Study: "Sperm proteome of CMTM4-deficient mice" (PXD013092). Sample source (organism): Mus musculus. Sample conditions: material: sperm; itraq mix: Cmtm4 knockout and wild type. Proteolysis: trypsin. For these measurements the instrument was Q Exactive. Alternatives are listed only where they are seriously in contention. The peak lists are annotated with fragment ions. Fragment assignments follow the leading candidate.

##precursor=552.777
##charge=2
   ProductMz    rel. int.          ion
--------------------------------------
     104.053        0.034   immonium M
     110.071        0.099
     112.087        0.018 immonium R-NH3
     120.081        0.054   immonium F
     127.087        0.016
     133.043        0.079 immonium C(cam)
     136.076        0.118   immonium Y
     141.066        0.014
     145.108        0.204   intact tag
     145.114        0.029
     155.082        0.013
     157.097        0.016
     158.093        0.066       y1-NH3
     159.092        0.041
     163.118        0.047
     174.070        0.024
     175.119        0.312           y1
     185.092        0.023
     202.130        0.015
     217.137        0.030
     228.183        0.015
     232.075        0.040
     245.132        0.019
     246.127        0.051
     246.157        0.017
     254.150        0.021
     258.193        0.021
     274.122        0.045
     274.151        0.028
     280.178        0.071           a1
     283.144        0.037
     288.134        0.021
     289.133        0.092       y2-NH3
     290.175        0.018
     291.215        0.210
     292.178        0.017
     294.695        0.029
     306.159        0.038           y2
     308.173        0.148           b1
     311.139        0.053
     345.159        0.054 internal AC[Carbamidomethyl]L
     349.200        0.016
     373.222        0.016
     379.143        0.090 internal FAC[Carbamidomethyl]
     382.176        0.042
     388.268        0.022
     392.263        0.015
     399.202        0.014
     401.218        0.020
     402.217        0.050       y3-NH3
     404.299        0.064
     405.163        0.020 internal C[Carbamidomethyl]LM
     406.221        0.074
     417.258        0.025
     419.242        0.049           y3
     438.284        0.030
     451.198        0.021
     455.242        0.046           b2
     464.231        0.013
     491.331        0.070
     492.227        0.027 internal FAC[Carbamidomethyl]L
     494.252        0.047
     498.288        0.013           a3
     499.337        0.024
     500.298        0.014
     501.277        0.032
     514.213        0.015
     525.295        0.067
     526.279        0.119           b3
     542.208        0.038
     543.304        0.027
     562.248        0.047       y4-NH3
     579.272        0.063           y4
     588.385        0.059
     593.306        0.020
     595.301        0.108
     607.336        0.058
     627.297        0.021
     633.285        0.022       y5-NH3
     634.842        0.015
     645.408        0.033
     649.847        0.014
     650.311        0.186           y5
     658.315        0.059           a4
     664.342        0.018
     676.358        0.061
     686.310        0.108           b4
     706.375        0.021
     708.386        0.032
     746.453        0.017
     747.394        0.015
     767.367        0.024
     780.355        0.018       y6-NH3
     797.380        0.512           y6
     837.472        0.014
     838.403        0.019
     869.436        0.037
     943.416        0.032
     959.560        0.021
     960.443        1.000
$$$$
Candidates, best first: {"[iTRAQ4plex]-YFAC[Carbamidomethyl]LMR": "99%"}
PTMs: an iTRAQ 4-plex tag on the N-terminus and carbamidomethylation on C4
Molecular formula: C47[13C]3H77N12[15N]O11S2
Calculated monoisotopic mass: 1103.5378 Da
Bond coverage: 6 of 6
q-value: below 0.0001
From protein: NADH dehydrogenase [ubiquinone] 1 beta subcomplex subunit 9 (Ndufb9, Q9CQJ8)
Location: 39-45
Precursor neutral mass: 1103.539 Da
Residues whose order the peaks leave open: none